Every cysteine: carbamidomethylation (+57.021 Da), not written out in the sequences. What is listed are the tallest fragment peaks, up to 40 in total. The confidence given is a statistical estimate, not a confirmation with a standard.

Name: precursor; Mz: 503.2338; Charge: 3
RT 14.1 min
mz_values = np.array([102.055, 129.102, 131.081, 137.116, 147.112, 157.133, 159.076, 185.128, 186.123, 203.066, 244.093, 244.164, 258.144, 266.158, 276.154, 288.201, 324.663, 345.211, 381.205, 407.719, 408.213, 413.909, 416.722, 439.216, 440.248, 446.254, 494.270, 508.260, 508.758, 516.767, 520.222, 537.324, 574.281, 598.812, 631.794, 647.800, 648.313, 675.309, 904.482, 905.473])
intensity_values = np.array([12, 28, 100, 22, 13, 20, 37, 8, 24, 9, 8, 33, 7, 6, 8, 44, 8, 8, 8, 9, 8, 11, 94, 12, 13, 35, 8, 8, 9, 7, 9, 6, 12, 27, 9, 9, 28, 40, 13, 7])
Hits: {"SASDDQSDQKTTPK": "99%"}
Mods: none
Molecular formula: C59H98N18O28
Theoretical neutral mass: 1506.6798 Da
Precursor mass error: -0.1 ppm
Explained intensity: 44%
Bonds covered: 8 of 13
Species: Homo sapiens
Annotated peaks:
y1	147.112
y2	244.164
y3	345.211
y4	446.254
y9^2	516.767
y10^2	574.281
y11^2	631.794
y12^2	675.309
b2	159.076
y1-18	129.102
a2	131.081
int. SD	203.066
int. DQ	244.093

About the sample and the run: Source organism: Homo sapiens. Recorded for this sample: extract: whole proteome; method: triplex SILAC (light/medium/heavy), basic reversed-phase fractionation, Q Exactive; silac mix: light lenalidomide 1 uM, medium lenalidomide 10 uM, heavy DMSO; fraction: A. Protease: trypsin. The fragments were produced by HCD.